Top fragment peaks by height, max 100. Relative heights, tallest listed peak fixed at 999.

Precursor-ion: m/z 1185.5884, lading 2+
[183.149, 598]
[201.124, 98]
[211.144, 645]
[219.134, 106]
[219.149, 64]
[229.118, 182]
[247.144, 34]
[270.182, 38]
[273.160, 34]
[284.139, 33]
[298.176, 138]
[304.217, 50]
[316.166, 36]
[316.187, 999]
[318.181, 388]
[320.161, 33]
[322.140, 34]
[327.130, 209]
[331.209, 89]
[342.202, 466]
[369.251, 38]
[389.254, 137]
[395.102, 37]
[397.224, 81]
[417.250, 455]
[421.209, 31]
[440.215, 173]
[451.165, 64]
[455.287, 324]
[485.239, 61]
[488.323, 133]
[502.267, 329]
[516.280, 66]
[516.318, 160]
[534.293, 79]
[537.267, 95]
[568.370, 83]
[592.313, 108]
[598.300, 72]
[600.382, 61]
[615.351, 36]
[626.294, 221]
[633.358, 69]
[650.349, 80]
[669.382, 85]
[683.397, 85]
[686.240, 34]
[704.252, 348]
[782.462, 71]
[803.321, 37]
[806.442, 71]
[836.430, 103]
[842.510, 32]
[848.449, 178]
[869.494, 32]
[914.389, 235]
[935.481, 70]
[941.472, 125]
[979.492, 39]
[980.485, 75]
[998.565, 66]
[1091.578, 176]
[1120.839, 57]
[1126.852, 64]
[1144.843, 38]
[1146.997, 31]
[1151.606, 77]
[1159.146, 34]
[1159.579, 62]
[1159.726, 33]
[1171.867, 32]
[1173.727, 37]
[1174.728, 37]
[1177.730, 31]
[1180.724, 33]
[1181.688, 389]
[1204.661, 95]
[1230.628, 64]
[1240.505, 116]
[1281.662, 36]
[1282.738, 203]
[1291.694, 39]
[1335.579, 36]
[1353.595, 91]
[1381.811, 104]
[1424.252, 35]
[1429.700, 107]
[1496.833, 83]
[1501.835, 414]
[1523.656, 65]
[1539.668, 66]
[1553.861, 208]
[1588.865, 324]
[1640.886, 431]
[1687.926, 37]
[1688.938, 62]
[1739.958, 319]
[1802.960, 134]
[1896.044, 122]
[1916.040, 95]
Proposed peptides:
* GLFVVPDDFNDPLPNDIWPLS | high, 90%
Calculated mass: 2369.1580 Da
Share of listed intensity explained: 34%
Neutral mass: 2369.162 Da
Fragment annotation: {"y2 +LS": 219.134, "y3 +P": 316.187, "y4 +W": 502.267, "y5 +I": 615.351, "y8 +PND": 941.472, "y10 +PL": 1151.606, "b3 +GLF": 318.181, "b4 +V": 417.250, "b5 +V": 516.318, "b13": 1429.700, "y2-H2O": 201.124, "y3-H2O": 298.176, "a4": 389.254, "a5": 488.323, "int. NDP": 327.130, "int. IWP": 397.224, "int. NDPL": 440.215, "int. PLPND": 537.267, "int. PNDIW": 626.294, "int. PLPNDI": 650.349, "int. PDDFND": 704.252}

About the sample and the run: The sample is from Synechocystis sp. PCC 6803 substr. GT-I. The sample: strain: PCC 6803 substrain GT-I; material: cells; medium: BG-11; setting: turbidostat photobioreactor, artificial day-night light regime, 7% CO2. Proteins were cut into peptides with trypsin. Fragmentation by HCD; spectra measured on Q Exactive HF.